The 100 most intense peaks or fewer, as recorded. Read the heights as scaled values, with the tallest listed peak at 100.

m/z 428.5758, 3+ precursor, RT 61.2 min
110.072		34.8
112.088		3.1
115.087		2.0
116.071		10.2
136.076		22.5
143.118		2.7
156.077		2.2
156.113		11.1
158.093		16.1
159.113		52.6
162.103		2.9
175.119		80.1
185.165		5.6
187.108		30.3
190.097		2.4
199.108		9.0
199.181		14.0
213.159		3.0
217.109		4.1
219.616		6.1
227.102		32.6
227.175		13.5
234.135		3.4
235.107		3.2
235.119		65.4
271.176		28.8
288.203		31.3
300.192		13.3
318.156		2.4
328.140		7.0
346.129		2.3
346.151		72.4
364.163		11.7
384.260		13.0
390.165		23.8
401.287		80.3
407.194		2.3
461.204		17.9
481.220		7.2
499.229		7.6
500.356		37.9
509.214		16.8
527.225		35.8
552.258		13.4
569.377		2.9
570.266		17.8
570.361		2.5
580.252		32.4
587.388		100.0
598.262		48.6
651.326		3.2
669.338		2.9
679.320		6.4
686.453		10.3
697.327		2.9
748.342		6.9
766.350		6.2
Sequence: HPEYAVSVLLR
Certainty: very high
Monoisotopic mass: 1282.7034 Da; Error: +1.7 ppm; Bond coverage: 9 of 10; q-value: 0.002; From protein: Albumin (ALB, P02769); Protein positions: 361-371; Organism: Bos taurus; Observed mass: 1282.706 Da; Order not shown by the fragments: H1-P2
Fragment annotation:
175.12 → y1
288.20 → y2
401.29 → y3
500.36 → y4
587.39 → y5
686.45 → y6
235.12 → b2
364.16 → b3
527.23 → b4
598.26 → b5
697.33 → b6
158.09 → y1-NH3
271.18 → y2-NH3
384.26 → y3-NH3
569.38 → y5-H2O
570.36 → y5-NH3
217.11 → b2-H2O
346.15 → b3-H2O
509.21 → b4-H2O
580.25 → b5-H2O
679.32 → b6-H2O
766.35 → b7-H2O
499.23 → a4
570.27 → a5
669.34 → a6
159.11 → VS-CO internal
185.17 → VL-CO internal
187.11 → VS internal
199.11 → PE-CO internal
199.18 → LL-CO internal
213.16 → VL internal
227.10 → PE internal
227.18 → LL internal
235.11 → YA internal
300.19 → SVL internal
390.17 → PEY internal
461.20 → PEYA internal
110.07 → imm. H
112.09 → imm. R-NH3
136.08 → imm. Y

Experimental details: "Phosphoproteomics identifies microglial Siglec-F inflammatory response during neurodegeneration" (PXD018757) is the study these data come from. The sample derives from Mus musculus. Recorded for this sample: method: TMT labelled, phosphopeptide enrichment, LC-MS/MS. The protease used was trypsin. Fragmentation by HCD.